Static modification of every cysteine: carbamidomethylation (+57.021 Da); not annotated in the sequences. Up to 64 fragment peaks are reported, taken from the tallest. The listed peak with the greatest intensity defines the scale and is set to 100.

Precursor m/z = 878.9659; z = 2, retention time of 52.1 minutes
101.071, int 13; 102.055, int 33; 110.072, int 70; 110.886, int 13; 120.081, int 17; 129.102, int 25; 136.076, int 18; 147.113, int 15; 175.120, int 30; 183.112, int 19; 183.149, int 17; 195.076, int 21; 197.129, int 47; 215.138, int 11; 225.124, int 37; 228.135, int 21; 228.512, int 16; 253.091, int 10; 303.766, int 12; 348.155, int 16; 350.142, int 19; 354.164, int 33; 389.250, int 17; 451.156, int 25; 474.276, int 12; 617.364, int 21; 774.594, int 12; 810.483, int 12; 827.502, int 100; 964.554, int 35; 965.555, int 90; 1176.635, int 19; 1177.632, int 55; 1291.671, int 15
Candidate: (pyro)-QLEINPDHPIVETLR
Est. probability: 99%
Runners-up: none close
Modifications: cyclisation to pyroglutamate on the N-terminus | Elemental formula: C78H125N21O25 | Monoisotopic mass: 1755.9155 Da | Precursor error: +1.0 ppm | Protein match: Heat shock protein 83 (Hsp83, P02828) | Protein positions: 618-632 | Species: Drosophila melanogaster | Precursor neutral mass: 1755.917 Da | Residues whose order the peaks leave open: Q1-L2, I4-N5, P6-D7, P9-I10, V11-E12, T13-L14
Peaks accounted for:
mz,ion
827.50,y(7)
110.07,immonium H
197.13,a(2)
225.12,b(2)
964.55,y(8)
102.06,immonium E
354.16,b(3)
175.12,y(1)
228.14,internal IN
617.36,y(5)
1176.64,y(10)
389.25,y(3)
101.07,immonium Q
810.48,y(7)-NH3
474.28,y(8)-NH3 2+
215.14,internal TL
253.09,internal DH

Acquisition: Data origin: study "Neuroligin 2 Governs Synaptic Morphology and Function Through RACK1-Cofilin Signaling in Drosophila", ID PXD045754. The biological material was derived from Drosophila melanogaster. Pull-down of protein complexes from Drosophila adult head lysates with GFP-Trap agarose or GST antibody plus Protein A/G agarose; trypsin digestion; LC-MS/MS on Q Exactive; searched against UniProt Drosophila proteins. Recorded for this sample: extract: affinity pull-down. Protein digestion was performed with trypsin. The fragmentation method was HCD, and the measurements were made on Q Exactive.